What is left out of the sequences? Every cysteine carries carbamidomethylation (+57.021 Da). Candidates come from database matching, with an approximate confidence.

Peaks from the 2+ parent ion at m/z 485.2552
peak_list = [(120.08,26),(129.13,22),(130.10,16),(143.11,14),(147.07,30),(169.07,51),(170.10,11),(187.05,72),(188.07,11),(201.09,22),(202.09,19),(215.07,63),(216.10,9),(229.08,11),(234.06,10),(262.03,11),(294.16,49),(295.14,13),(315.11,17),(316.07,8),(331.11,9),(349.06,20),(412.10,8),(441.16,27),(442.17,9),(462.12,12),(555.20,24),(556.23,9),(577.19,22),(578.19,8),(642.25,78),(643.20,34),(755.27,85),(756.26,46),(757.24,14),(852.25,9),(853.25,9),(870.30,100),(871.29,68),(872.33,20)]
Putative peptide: VDLSNFFK - 99%
Monoisotopic mass: 968.4967 Da
Precursor mass error: -0.9 ppm
Bond coverage: 7 of 7
From protein: Coilin (coil, A1Z7A8)
Residues whose order the peaks leave open: none
Peak identities:
870.30,y7
755.27,y6
642.25,y5
187.05,a2
871.29,y7 isotope
215.07,b2
294.16,y2
756.26,y6 isotope
643.20,y5 isotope
147.07,y1
441.16,y3
120.08,imm(F)
555.20,y4
442.17,y3 isotope
556.23,y4 isotope

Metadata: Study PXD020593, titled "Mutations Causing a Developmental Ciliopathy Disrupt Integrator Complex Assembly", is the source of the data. Organisms in this study: Drosophila melanogaster and Homo sapiens. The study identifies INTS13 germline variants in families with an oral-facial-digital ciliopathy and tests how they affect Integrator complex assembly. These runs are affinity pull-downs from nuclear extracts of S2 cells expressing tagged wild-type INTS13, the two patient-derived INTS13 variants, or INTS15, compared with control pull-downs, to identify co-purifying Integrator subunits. Recorded for this sample: strain: S2. The peptides result from digestion with trypsin. Measured on Orbitrap Fusion. Fragment tolerance: 0.5 m/z.